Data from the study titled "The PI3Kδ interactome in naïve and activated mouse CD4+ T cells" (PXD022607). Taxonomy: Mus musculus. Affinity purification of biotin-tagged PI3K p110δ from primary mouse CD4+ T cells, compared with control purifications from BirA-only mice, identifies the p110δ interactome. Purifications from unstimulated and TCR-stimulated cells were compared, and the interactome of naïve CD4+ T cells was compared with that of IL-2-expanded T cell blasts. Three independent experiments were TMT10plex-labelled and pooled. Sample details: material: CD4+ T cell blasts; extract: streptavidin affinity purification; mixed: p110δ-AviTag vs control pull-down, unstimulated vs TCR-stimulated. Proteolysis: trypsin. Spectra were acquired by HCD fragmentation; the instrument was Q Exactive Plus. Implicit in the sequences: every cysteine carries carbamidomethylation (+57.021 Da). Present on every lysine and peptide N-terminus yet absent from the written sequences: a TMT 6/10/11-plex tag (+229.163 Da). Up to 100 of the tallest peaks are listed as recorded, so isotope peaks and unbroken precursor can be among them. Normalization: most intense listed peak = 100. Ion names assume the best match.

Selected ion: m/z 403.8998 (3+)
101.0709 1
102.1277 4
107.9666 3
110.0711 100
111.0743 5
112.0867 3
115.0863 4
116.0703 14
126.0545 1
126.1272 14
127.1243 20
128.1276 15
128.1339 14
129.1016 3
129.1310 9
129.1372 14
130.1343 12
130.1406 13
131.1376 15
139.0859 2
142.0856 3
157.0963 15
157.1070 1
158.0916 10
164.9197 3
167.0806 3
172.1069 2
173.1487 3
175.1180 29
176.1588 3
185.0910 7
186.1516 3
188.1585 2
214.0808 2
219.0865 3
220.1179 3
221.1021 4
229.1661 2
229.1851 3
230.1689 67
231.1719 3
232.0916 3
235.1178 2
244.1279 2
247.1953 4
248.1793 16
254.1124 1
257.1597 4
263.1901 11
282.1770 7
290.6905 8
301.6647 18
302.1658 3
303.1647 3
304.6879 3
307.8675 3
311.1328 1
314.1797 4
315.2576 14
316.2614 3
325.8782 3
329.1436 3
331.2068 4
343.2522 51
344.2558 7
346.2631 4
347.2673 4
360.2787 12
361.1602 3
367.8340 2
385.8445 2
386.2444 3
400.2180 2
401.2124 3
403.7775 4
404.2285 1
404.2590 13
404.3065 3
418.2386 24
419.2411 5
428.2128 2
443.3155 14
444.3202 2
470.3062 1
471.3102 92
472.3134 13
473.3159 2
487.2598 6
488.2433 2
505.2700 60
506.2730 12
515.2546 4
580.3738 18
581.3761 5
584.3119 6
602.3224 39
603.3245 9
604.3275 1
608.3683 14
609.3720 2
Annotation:
101.07 Imm-Q
110.07 Imm-H
111.07 Imm-H M+1
112.09 Imm-R-NH3
126.13 tag reporter
127.12 tag reporter
128.13 tag reporter
128.13 tag reporter
129.10 internal GV-CO
129.13 tag reporter
129.14 tag reporter
130.13 tag reporter
130.14 tag reporter
131.14 tag reporter
157.10 internal GV
157.11 y(1)-H2O
158.09 y(1)-NH3
167.08 internal PS-H2O
175.12 y(1)
185.09 internal PS
214.08 internal SSG-H2O
230.17 intact tag
231.17 intact tag M+1
232.09 internal SSG
235.12 internal HP
244.13 internal SGV
257.16 y(2)-NH3
301.66 y(6)++
302.17 y(6)++ M+1
304.69 b(3)++
314.18 y(3)-NH3
315.26 a(1)
316.26 a(1) M+1
329.14 internal PSSG
331.21 y(3)
343.25 b(1)
344.26 b(1) M+1
401.21 y(4)-NH3
418.24 y(4)
419.24 y(4) M+1
428.21 internal PSSGV
443.32 a(2)
444.32 a(2) M+1
471.31 b(2)
472.31 b(2) M+1
473.32 b(2) M+2
487.26 y(5)-H2O
488.24 y(5)-NH3
505.27 y(5)
506.27 y(5) M+1
580.37 a(3)
581.38 a(3) M+1
584.31 y(6)-H2O
602.32 y(6)
603.32 y(6) M+1
604.33 y(6) M+2
608.37 b(3)
609.37 b(3) M+1
Peptide call: LQHPSSGVR [99%]
PTMs: only the fixed ones; Elemental formula: C49[13C]4H89N16[15N]O15; Error: -4.4 ppm; Intensity explained: 82%; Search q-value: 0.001; Protein: OTU domain-containing protein 4 (Otud4, B2RRE7); Protein positions: 379-387; Measured neutral mass: 1208.678 Da; Residues whose order the peaks leave open: G7-V8